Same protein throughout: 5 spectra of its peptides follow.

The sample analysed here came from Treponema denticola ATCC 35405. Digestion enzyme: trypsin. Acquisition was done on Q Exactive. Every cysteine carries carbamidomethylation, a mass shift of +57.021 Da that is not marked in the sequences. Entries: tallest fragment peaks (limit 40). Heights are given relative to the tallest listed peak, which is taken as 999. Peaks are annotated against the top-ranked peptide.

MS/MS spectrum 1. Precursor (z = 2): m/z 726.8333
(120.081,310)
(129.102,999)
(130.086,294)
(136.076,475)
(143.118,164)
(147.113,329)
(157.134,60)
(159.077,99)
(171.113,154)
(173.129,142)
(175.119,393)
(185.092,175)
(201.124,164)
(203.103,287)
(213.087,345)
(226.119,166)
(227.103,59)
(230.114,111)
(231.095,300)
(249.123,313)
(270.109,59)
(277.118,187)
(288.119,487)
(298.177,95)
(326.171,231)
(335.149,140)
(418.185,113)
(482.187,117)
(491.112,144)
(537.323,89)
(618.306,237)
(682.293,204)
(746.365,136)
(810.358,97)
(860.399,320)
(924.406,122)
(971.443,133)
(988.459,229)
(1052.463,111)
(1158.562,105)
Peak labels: 175.119 is y1; 203.103 is a2; 213.087 is b2-H2O; 231.095 is b2; 270.109 is b3-H2O; 288.119 is b3; 335.149 is y2; 418.185 is y3-CH4SO; 482.187 is y3; 618.306 is y5-CH4SO; 682.293 is y5; 746.365 is y6-CH4SO; 810.358 is y6; 860.399 is y7-CH4SO; 924.406 is y7; 988.459 is y8-CH4SO; 1052.463 is y8; 1158.562 is y10-CH4SO
Proposed sequence: TEGLQNQSIM[Oxidation]CR (99%)

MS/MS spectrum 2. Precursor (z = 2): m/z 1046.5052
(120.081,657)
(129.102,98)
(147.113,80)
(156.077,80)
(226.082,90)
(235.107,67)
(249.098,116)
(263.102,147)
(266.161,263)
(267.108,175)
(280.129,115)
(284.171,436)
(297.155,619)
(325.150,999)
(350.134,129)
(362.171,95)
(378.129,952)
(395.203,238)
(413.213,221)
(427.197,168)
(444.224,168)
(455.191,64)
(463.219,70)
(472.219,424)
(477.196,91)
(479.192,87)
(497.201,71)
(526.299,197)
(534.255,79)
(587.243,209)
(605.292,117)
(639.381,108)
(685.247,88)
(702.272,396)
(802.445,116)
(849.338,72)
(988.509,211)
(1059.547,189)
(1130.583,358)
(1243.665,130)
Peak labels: 120.081 is imm F; 129.102 is y1-H2O; 147.113 is y1; 226.082 is b2; 235.107 is int FD-CO; 249.098 is int EH-H2O; 263.102 is int FD; 266.161 is y2-H2O; 267.108 is int EH; 284.171 is y2; 297.155 is a3; 325.150 is b3; 350.134 is int GEY; 362.171 is int VFD; 378.129 is int FDD; 395.203 is y3-H2O; 413.213 is y3; 444.224 is a4; 455.191 is b4-NH3; 463.219 is int GEYL; 472.219 is b4; 477.196 is int VFDD; 526.299 is y4; 587.243 is b5; 639.381 is y5; 685.247 is b6-NH3; 702.272 is b6; 802.445 is y6; 849.338 is b7; 988.509 is y8; 1059.547 is y9; 1130.583 is y10; 1243.665 is y11
Proposed sequence: [Gln->pyro-Glu]-QNVFDDFIAAGEYLIEHK (99%)

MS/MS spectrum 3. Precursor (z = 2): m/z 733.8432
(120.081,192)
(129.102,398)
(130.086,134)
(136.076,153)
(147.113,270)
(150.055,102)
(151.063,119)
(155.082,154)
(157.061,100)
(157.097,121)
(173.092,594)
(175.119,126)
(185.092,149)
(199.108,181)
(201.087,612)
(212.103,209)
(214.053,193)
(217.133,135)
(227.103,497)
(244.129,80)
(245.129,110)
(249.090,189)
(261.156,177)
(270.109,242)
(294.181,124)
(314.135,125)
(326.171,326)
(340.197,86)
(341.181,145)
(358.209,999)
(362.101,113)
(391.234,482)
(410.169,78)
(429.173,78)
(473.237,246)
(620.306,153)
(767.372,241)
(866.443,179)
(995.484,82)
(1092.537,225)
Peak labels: 120.081 is imm F; 129.102 is y1-H2O; 130.086 is y1-NH3; 147.113 is y1; 157.097 is int SP-CO; 173.092 is a2; 185.092 is int SP; 199.108 is int PE-CO; 201.087 is b2; 212.103 is int PN; 227.103 is int PE; 244.129 is y2-NH3; 261.156 is y2; 270.109 is b3-H2O; 314.135 is int SPE; 326.171 is int PEV; 340.197 is y3-H2O; 341.181 is y3-NH3; 358.209 is y3; 410.169 is int FFD; 473.237 is y4; 620.306 is y5; 767.372 is y6; 866.443 is y7; 995.484 is y8; 1092.537 is y9
Proposed sequence: AESSPEVFFDPNK (99%)

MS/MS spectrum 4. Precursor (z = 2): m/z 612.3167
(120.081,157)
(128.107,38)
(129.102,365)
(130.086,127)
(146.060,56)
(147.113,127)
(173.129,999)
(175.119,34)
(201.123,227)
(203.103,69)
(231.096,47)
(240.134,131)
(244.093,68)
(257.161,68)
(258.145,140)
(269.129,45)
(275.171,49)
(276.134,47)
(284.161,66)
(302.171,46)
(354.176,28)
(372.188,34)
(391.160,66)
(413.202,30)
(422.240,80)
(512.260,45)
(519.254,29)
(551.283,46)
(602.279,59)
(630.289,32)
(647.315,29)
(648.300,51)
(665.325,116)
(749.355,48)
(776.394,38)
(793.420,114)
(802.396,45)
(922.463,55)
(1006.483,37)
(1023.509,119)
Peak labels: 120.081 is imm F; 129.102 is y1-H2O; 130.086 is y1-NH3; 147.113 is y1; 173.129 is a2; 201.123 is b2; 203.103 is int TE-CO; 231.096 is int TE; 244.093 is int NE; 257.161 is y2-H2O; 258.145 is y2-NH3; 275.171 is y2; 276.134 is int FQ; 284.161 is b3-H2O; 302.171 is b3; 354.176 is int EKN-H2O; 372.188 is int EKN; 391.160 is int NEF; 413.202 is b4-H2O; 422.240 is y3; 512.260 is y8++; 519.254 is int KNEF; 551.283 is y4; 647.315 is y5-H2O; 648.300 is y5-NH3; 665.325 is y5; 776.394 is y6-NH3; 793.420 is y6; 802.396 is b7; 922.463 is y7; 1006.483 is y8-NH3; 1023.509 is y8
Proposed sequence: SLTEKNEFQK (99%)

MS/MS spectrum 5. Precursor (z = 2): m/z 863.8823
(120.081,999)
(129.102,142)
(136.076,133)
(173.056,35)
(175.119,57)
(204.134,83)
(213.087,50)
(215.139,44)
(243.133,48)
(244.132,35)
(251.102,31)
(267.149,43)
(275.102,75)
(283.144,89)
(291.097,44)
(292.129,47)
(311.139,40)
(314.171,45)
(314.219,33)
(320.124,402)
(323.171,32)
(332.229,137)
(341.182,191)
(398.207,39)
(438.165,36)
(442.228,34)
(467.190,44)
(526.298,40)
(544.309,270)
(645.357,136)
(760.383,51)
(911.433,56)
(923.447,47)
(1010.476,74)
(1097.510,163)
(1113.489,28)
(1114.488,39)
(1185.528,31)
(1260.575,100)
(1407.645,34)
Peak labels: 120.081 is imm F; 129.102 is y1-H2O; 136.076 is imm Y; 173.056 is b2; 204.134 is y2; 213.087 is int PD; 244.132 is int DK; 251.102 is int YS; 283.144 is int FY-CO; 292.129 is a3; 311.139 is int FY; 314.219 is y3-H2O; 320.124 is b3; 332.229 is y3; 341.182 is int PDK; 442.228 is int TPDK; 467.190 is b4; 526.298 is y5-H2O; 544.309 is y5; 645.357 is y6; 760.383 is y7; 923.447 is y8; 1010.476 is y9; 1097.510 is y10; 1260.575 is y11; 1407.645 is y12
Proposed sequence: DGFFYSSYDTPDKGK (99%)

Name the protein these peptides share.
prolyl oligopeptidase (TDE_1195, Q73NF8).

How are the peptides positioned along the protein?
TEGLQNQSIMCR (84-95), AESSPEVFFDPNK (102-114), DGFFYSSYDTPDKGK (177-191), SLTEKNEFQK (192-201), QNVFDDFIAAGEYLIEHK (508-525).

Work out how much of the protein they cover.
Of 685 residues, they cover 68 (10%).